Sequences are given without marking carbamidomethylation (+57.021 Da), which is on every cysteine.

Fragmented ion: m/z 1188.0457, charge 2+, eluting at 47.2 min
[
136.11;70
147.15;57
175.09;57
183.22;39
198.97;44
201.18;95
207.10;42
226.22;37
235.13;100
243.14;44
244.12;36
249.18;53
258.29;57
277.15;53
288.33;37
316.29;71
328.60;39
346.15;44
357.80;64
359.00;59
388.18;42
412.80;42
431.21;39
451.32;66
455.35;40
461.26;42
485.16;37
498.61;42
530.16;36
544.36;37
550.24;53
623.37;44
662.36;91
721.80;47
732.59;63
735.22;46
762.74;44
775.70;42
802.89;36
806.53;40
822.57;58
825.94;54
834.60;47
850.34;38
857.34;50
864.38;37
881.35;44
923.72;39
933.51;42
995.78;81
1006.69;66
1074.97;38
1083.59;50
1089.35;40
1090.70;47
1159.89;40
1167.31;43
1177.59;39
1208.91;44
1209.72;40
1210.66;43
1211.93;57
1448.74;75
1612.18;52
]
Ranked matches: {"AYLSDITYGTNNEYGFDYLR": "90%"}
Chemical formula: C108H151N25O36; Theoretical neutral mass: 2374.0754 Da; Matched intensity: 18%; From protein: Protein translocase subunit SecA (secA, P57297); Neutral mass: 2374.077 Da
Interpreted peaks:
[
136.11;70 imm. Y
147.15;57 none
175.09;57 y1
183.22;39 none
198.97;44 none
201.18;95 none
207.10;42 a2
226.22;37 none
235.13;100 b2
243.14;44 none
244.12;36 none
249.18;53 none
258.29;57 none
277.15;53 none
288.33;37 y2
316.29;71 none
328.60;39 none
346.15;44 none
357.80;64 none
359.00;59 none
388.18;42 none
412.80;42 none
431.21;39 none
451.32;66 y3
455.35;40 none
461.26;42 none
485.16;37 none
498.61;42 none
530.16;36 none
544.36;37 none
550.24;53 b5
623.37;44 none
662.36;91 none
721.80;47 none
732.59;63 none
735.22;46 none
762.74;44 none
775.70;42 none
802.89;36 none
806.53;40 y13++
822.57;58 none
825.94;54 none
834.60;47 none
850.34;38 none
857.34;50 none
864.38;37 none
881.35;44 none
923.72;39 none
933.51;42 y7
995.78;81 none
1006.69;66 none
1074.97;38 none
1083.59;50 none
1089.35;40 none
1090.70;47 none
1159.89;40 none
1167.31;43 none
1177.59;39 none
1208.91;44 none
1209.72;40 none
1210.66;43 none
1211.93;57 none
1448.74;75 y12
1612.18;52 none
]

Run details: Taxon: Buchnera aphidicola str. APS (Acyrthosiphon pisum). Protein cleavage by trypsin. These spectra were measured on Orbitrap Fusion. Expect fragment mass errors of up to 0.5 m/z.